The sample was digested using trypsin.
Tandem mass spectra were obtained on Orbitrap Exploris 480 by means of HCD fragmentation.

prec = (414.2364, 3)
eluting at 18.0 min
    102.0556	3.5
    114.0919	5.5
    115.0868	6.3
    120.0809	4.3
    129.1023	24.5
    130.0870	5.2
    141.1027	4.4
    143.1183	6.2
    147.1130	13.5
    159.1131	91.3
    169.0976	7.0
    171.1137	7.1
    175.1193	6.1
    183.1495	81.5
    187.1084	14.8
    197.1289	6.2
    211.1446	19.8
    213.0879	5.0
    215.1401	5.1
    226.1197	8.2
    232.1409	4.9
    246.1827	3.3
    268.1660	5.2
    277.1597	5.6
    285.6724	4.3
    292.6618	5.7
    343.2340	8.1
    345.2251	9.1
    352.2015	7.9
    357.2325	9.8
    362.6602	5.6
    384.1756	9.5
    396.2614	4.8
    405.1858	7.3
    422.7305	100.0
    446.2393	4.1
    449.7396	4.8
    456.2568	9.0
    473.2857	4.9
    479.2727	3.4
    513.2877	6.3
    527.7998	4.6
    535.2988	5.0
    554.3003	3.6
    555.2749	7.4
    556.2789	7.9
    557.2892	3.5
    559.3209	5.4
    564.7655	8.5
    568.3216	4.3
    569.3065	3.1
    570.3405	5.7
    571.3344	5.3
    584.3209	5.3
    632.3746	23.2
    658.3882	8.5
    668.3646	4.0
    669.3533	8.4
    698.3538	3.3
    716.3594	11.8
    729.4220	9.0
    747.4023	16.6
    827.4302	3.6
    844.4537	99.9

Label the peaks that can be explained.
{"imm(E)": 102.0556, "y1-H2O": 129.1023, "y1-NH3": 130.0870, "y1": 147.1130, "a2": 159.1131, "b2-H2O": 169.0976, "int(PI-CO)": 183.1495, "b2": 187.1084, "int(VP)": 197.1289, "int(PI)": 211.1446, "int(PD)": 213.0879, "y9+++": 352.2015, "y7++": 422.7305, "y8++": 479.2727, "y9++": 527.7998, "int(PDSIR)": 569.3065, "y5": 632.3746, "y6": 747.4023, "y7-NH3": 827.4302, "y7": 844.4537}

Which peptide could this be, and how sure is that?
SVPIPDSIREK [high, 99%]